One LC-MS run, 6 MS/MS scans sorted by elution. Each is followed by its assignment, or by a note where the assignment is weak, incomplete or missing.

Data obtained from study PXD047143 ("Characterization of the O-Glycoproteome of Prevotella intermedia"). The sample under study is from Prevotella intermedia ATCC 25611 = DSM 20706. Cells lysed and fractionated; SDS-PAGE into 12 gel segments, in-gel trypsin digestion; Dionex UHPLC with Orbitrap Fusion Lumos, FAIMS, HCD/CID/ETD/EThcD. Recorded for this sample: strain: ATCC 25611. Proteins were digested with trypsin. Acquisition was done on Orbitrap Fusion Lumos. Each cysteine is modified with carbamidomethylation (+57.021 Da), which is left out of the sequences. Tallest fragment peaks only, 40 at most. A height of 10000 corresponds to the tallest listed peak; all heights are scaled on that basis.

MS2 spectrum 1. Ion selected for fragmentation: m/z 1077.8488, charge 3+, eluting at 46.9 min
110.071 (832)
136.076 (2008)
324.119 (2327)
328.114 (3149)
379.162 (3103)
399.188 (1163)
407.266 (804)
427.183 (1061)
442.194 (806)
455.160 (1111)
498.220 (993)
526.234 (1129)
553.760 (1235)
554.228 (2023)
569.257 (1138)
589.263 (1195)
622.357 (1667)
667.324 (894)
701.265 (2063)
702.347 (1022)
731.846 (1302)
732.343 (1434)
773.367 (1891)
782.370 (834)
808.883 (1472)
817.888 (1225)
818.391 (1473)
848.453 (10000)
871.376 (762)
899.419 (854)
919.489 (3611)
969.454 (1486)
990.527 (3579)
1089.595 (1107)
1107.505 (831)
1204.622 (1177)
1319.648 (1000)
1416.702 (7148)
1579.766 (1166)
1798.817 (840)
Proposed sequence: QPDMVM(+15.99)VAVHLNETAYPDDVAAPESQFIK
Conf.: 90%
Chemical formula: C142H219N35O47S2
Explained intensity: 88%
Explained peaks: immonium H at 110.071; immonium Y at 136.076; b3-NH3 at 324.119; internal PDD at 328.114; y3 at 407.266; internal PDDV at 427.183; internal PESQ at 442.194; b4-NH3 at 455.160; internal PDDVA at 498.220; b10-H2O²⁺ at 553.760; b5-NH3 at 554.228; internal PDDVAA at 569.257; internal PESQF at 589.263; y5 at 622.357; b12-H2O²⁺ at 667.324; b6-NH3 at 701.265; internal PESQFI at 702.347; b13-H2O²⁺ at 731.846; b13-NH3²⁺ at 732.343; b14-H2O²⁺ at 782.370; b15-H2O²⁺ at 817.888; b15-H2O²⁺+i at 818.391; y7 at 848.453; b8-NH3 at 871.376; b16-H2O²⁺ at 899.419; y8 at 919.489; b9-H2O at 969.454; y9 at 990.527; y10 at 1089.595; b10-NH3 at 1107.505; y11 at 1204.622; y12 at 1319.648; y13 at 1416.702; y14 at 1579.766; b16-NH3 at 1798.817

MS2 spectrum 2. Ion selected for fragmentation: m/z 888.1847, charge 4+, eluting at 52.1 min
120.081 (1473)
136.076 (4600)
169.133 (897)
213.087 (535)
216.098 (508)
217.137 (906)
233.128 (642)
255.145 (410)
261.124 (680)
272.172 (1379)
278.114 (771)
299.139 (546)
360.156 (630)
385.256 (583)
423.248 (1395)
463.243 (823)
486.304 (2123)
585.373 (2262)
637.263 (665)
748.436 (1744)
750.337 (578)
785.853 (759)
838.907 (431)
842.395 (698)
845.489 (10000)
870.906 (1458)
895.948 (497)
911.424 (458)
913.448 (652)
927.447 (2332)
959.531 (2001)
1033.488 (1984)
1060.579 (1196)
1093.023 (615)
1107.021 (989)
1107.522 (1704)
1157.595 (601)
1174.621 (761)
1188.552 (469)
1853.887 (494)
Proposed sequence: LM(+15.99)GMGIFCHELGHALGLPDFYNTNPYVTLPR
Conf.: 80%
Runners-up: LMGM(+15.99)GIFCHELGHALGLPDFYNTNPYVTLPR 20%
Too few site-determining ions to place the modification firmly.
Explained peaks under the best match: immonium F at 120.081; immonium Y at 136.076; internal PD at 213.087; internal NT at 216.098; y2-NH3 at 255.145; b2 at 261.124; y2 at 272.172; internal YN at 278.114; internal PDF at 360.156; y3 at 385.256; y7²⁺ at 423.248; y4 at 486.304; y5 at 585.373; internal PDFYN at 637.263; y6 at 748.436; b13²⁺ at 750.337; b14²⁺ at 785.853; b15²⁺ at 842.395; y7 at 845.489; b16²⁺ at 870.906; b17²⁺ at 927.447; y8 at 959.531; b19²⁺ at 1033.488; y9 at 1060.579; b20²⁺ at 1107.021; b20²⁺+i at 1107.522; y10-NH3 at 1157.595; y10 at 1174.621; b21²⁺ at 1188.552; b17 at 1853.887

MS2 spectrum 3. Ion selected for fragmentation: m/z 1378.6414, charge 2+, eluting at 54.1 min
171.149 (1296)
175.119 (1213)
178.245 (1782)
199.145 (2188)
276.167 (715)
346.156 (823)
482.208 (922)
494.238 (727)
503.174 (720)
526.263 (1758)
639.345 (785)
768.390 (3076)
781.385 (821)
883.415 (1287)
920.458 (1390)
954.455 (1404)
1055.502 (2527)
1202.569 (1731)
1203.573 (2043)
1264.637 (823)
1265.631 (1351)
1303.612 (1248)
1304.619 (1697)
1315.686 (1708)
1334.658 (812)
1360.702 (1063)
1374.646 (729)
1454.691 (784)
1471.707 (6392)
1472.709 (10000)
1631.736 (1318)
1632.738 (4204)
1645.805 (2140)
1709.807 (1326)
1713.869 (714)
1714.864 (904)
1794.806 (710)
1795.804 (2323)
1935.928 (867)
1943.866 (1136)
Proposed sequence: VVLTDGNDFYCPATFTADEISYTR with an M+1 precursor
Conf.: 90%
Chemical formula: C122H179N29O42S
Explained intensity: 71%
Explained peaks: a2 at 171.149; y1 at 175.119; b2 at 199.145; y2 at 276.167; y4 at 526.263; y5 at 639.345; y6 at 768.390; y7 at 883.415; y8 at 954.455; y9 at 1055.502; y10 at 1202.569; y10+i at 1203.573; y11 at 1303.612; y11+i at 1304.619; y12 at 1374.646; y13-NH3 at 1454.691; y13 at 1471.707; y13+i at 1472.709; y14 at 1631.736; y14+i at 1632.738; y15 at 1794.806; y15+i at 1795.804

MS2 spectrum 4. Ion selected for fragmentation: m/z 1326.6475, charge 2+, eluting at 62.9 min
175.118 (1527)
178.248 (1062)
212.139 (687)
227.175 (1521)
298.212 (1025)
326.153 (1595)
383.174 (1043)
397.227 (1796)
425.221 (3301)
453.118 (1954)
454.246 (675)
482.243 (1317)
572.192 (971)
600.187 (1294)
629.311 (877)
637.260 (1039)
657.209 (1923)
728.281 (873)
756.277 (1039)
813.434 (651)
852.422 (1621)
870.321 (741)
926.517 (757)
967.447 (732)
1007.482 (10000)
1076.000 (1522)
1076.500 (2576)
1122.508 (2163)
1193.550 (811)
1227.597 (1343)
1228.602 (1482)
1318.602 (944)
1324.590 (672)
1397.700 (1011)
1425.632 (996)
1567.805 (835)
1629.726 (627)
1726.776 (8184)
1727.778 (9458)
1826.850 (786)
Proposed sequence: ILAFGPPMVPGFSM(+15.99)ANGLSISMQDR
Conf.: 55%
Runners-up: ILAFGPPMVPGFSMANGLSISM(+15.99)QDR 35%
Too few site-determining ions to place the modification firmly.
Explained peaks under the best match: y1 at 175.118; b2 at 227.175; b3 at 298.212; internal PPM at 326.153; internal GPPM at 383.174; internal PPMV at 425.221; internal PMVPG at 482.243; internal PMVPGF at 629.311; b9 at 926.517; y20²⁺ at 1076.000; y20²⁺+i at 1076.500; y13 at 1425.632; y15 at 1629.726; y16 at 1726.776; y16+i at 1727.778

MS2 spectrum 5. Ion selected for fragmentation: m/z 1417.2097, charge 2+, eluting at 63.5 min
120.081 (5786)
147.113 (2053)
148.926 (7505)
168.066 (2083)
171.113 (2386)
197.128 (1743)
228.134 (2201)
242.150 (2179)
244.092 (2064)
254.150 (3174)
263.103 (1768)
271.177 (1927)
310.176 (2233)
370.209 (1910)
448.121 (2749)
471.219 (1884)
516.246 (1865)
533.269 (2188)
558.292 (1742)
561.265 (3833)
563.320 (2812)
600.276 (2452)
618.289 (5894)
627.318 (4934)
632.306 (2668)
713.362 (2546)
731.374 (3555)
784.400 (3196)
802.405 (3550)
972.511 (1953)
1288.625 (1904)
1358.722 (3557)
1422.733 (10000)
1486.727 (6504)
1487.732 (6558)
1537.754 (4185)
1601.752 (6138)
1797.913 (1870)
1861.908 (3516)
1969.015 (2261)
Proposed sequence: AVFDGAGIAGLFIDPTSSNM(+15.99)ILGM(+15.99)IYK
Conf.: 90%
Chemical formula: C128H201N29O39S2
Explained intensity: 72%
Explained peaks: immonium F at 120.081; y1 at 147.113; b2 at 171.113; internal AGI at 242.150; internal DGA at 244.092; internal FD at 263.103; y2 at 310.176; a6 at 533.269; b6 at 561.265; y5-CH4SO at 563.320; b7-H2O at 600.276; b7 at 618.289; y5 at 627.318; b8-H2O at 713.362; b8 at 731.374; b9-H2O at 784.400; b9 at 802.405; b11 at 972.511; y11 at 1288.625; y13-CH4SO at 1422.733; y13 at 1486.727; y13+i at 1487.732; y14-CH4SO at 1537.754; y14 at 1601.752; y16-CH4SO at 1797.913; y16 at 1861.908

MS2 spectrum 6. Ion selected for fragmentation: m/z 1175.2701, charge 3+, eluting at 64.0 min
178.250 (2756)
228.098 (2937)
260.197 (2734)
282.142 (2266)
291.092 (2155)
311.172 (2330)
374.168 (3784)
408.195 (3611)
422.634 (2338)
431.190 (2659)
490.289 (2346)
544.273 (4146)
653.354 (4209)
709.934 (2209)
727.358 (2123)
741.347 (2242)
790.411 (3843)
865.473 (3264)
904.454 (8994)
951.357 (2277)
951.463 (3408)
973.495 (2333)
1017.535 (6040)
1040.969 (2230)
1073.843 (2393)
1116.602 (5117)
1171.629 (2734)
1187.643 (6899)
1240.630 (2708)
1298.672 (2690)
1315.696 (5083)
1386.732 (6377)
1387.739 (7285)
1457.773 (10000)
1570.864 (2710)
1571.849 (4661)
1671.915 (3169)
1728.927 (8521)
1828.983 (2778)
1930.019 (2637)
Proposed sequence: SSAQGLFM(+15.99)LMTNGIGATVGTLAAQAVINHYTELK
Conf.: 90%
Runners-up: SSAQGLFMLM(+15.99)TNGIGATVGTLAAQAVINHYTELK 5%
Too few site-determining ions to place the modification firmly.
Chemical formula: C154H251N41O49S2
Explained intensity: 70%
Explained peaks under the best match: b3-H2O at 228.098; y2 at 260.197; b4 at 374.168; internal LFM(+15.99) at 408.195; b5 at 431.190; y4 at 490.289; b6 at 544.273; y5 at 653.354; y6 at 790.411; y7 at 904.454; b9 at 951.463; y8 at 1017.535; y9 at 1116.602; y10 at 1187.643; y11-NH3 at 1298.672; y11 at 1315.696; y12 at 1386.732; y12+i at 1387.739; y13 at 1457.773; y14 at 1570.864; y15 at 1671.915; y16 at 1728.927